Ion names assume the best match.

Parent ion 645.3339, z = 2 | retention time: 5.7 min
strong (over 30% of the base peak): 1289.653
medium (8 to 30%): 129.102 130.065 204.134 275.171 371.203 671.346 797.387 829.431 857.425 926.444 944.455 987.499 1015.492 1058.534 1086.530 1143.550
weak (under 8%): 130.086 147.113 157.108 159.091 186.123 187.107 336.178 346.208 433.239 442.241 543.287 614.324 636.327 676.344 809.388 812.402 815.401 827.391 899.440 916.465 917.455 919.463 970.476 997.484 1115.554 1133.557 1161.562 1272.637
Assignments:
147.113 y1 +K
204.134 y2 +G
275.171 y3 +A
346.208 y4 +A
433.239 y5 +S
676.344 y7 +GW
919.463 y10 +ATA
1133.557 y12 +VD
371.203 b3 +RVD
442.241 b4 +A
543.287 b5 +T
614.324 b6 +A
671.346 b7 +G
336.178 b7++
857.425 b8 +W
944.455 b9 +S
1015.492 b10 +A
1086.530 b11 +A
1143.550 b12 +G
129.102 y1-H2O
130.086 y1-NH3
186.123 y2-H2O
187.107 y2-NH3
1115.554 y12-H2O
926.444 b9-H2O
997.484 b10-H2O
829.431 a8
916.465 a9
987.499 a10
1058.534 a11
636.327 prec-H2O++
1289.653 prec
159.091 Imm-W
Matches:
  RVDATAGWSAAGK | 0.99
Mods: none
Calculated monoisotopic mass: 1288.6524 Da
Precursor mass error: +0.7 ppm
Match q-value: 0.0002
Measured neutral mass: 1288.653 Da
Stretches of unproven order: V2-D3

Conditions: Cleavage enzyme: trypsin. Spectra were acquired on Orbitrap Fusion Lumos.